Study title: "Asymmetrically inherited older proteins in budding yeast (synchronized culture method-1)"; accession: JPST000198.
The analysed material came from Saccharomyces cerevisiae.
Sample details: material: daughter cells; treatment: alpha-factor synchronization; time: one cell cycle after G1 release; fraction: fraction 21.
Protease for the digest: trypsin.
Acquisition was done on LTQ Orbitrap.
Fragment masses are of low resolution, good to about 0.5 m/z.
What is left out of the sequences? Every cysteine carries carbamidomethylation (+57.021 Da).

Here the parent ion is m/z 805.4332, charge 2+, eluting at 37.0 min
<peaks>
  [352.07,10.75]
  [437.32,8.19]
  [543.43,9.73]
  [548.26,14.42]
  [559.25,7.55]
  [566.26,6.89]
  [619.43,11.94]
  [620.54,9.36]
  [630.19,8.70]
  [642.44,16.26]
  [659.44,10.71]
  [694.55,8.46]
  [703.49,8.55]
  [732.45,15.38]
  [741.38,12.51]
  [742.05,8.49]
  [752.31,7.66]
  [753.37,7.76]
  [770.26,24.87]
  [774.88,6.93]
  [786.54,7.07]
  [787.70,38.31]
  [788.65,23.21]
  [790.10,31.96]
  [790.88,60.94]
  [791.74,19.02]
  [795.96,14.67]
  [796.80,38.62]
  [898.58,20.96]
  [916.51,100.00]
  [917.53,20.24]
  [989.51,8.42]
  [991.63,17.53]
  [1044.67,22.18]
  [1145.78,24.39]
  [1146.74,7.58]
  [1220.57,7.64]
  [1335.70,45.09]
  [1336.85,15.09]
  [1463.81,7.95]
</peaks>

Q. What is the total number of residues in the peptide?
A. Length: 14 residues.

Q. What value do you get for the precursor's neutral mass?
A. 1608.852 Da, from (m/z − 1.00728) × 2.

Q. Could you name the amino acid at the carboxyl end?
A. Lysine (K)

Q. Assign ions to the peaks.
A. 437.32: a4, 548.26: b5-H2O, 566.26: b5, 619.43: y5, 630.19: y11^2, 694.55: b6, 703.49: y12^2, 796.80: parent-H2O^2, 898.58: y8-H2O, 916.51: y8, 917.53: y8+i, 991.63: b9, 1044.67: y9, 1145.78: y10, 1146.74: y10+i, 1220.57: b11, 1335.70: b12, 1336.85: b12+i, 1463.81: b13

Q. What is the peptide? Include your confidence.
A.
1. FGFITKPAETQDKK: very strong

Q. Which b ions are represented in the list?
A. b5, b6, b9, b11, b12 and b13.

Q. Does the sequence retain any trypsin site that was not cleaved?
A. 1 in total, after K13.

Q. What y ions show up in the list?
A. y5, y8, y9, y10, y11 and y12.